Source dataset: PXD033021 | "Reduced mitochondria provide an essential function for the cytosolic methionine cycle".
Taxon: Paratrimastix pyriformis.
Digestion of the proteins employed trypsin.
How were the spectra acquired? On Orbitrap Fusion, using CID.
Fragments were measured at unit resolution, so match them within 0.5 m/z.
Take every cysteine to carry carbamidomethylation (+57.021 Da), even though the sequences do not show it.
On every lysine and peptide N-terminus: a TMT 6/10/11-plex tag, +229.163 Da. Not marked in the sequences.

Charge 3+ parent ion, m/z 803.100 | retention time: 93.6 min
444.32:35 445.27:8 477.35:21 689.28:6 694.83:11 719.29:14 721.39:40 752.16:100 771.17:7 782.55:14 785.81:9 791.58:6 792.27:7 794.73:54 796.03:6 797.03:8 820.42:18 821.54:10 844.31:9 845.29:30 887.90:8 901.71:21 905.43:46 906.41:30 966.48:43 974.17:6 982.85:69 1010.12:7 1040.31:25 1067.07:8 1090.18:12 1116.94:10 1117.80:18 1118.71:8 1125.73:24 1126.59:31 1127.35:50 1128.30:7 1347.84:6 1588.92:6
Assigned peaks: 477.35 y4, 719.29 y6, 905.43 y8, 689.28 y10^2, 794.73 y12^2, 844.31 y13^2, 982.85 y15^2, 1040.31 y16^2, 444.32 b2, 721.39 b4, 820.42 b5, 694.83 b8^2, 752.16 b9^2, 845.29 b11^2, 901.71 b12^2, 966.48 b13^2, 1116.94 b16^2, 797.03 parent-18^3, 445.27 b2 M+1, 821.54 b5 M+1, 906.41 y8 M+1
What it could be:
1. VDYNVPLKDGQ[Deamidated]IESNTR 98%
Mods: deamidation on Q11 | Cleavages seen: 11 of 16 | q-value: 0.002 | Protein match: Phosphoglycerate kinase (PGK, A0SNX2) | Residues the ladder does not order: Y3-N4, P6-L7, G10-Q11, S14-T16